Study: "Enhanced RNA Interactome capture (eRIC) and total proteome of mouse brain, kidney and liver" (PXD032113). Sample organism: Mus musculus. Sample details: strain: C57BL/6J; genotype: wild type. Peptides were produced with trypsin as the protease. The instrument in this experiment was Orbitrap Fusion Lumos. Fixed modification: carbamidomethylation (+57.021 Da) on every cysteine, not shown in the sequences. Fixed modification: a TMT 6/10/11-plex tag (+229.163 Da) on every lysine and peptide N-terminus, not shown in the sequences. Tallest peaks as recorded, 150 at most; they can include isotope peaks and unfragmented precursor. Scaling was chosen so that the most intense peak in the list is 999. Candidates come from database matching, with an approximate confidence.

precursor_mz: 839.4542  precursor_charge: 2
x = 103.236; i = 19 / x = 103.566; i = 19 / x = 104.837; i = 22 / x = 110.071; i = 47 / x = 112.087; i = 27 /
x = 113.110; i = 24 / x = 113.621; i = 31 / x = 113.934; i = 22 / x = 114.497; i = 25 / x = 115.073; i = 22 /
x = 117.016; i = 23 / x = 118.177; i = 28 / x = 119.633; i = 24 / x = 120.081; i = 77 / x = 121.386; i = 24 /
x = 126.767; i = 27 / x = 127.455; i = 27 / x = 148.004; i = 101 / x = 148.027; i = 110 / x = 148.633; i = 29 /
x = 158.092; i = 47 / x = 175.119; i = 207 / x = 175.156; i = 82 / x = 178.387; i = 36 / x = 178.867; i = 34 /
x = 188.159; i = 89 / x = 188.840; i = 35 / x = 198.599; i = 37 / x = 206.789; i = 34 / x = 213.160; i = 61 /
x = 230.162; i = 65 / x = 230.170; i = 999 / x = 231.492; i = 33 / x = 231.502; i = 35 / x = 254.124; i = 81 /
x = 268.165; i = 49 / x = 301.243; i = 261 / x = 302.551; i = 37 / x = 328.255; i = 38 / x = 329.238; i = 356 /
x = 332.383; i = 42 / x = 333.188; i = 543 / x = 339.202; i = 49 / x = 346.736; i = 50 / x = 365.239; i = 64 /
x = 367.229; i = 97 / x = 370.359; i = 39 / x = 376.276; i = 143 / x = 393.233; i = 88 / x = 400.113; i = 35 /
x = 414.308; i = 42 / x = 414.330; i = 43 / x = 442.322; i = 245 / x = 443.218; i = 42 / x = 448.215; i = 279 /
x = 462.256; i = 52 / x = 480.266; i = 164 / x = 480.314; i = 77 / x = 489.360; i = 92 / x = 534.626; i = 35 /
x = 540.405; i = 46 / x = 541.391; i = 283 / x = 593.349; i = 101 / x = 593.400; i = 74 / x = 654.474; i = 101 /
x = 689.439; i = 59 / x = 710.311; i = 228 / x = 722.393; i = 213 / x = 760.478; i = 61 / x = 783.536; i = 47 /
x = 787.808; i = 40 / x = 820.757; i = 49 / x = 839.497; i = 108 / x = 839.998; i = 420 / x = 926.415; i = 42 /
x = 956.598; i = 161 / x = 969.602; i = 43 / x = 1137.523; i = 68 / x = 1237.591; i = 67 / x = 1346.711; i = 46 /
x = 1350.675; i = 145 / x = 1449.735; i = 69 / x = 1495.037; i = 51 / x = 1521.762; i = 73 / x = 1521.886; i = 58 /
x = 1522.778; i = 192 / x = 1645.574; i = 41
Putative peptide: VLVIQADFDDGTR 0.99
Modified residues: only the fixed ones | Elemental formula: C71[13C]4H121N18[15N]O24 | Monoisotopic mass: 1676.8936 Da | Precursor mass error: +0.1 ppm | Explained intensity: 45% | Organism: Mus musculus | Measured neutral mass: 1676.894 Da | Order taken from the database: Q5-D7, F8-D9, G11-T12
Peak identities:
m/z 112.087: imm. R-NH3
m/z 120.081: imm. F
m/z 158.092: y1-NH3
m/z 175.119: y1
m/z 230.170: intact tag
m/z 301.243: a1
m/z 329.238: b1
m/z 333.188: y3
m/z 414.330: a2
m/z 442.322: b2
m/z 448.215: y4
m/z 541.391: b3
m/z 654.474: b4
m/z 710.311: y6
m/z 1137.523: y10